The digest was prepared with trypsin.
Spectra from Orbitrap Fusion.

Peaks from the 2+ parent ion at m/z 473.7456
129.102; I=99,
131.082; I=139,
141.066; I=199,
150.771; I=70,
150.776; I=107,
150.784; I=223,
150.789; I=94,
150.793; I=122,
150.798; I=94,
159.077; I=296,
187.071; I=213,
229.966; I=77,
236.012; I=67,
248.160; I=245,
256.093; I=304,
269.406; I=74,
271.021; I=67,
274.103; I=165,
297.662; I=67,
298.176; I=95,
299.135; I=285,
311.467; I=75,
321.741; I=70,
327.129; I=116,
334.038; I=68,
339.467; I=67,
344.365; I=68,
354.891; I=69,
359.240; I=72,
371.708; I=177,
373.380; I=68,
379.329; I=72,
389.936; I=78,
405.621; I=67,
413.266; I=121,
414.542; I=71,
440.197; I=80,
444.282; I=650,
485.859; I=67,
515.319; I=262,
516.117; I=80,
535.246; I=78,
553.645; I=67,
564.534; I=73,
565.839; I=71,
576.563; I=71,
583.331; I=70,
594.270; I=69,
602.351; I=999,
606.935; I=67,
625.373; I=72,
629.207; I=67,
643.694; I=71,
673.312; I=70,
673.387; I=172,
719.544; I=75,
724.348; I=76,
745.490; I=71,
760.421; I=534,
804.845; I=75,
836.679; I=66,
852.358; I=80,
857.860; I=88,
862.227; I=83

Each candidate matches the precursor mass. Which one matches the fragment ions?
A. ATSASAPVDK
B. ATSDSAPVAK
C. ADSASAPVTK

Candidate C.

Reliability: 99%
Fragment annotation: 248.160 is y2 +TK, 444.282 is y4 +PV, 515.319 is y5 +A, 602.351 is y6 +S, 673.387 is y7 +A, 760.421 is y8 +S, 187.071 is b2 +AD, 274.103 is b3 +S, 129.102 is y1-H2O, 371.708 is y8-H2O²⁺, 256.093 is b3-H2O, 327.129 is b4-H2O, 159.077 is a2, 298.176 is PVT internal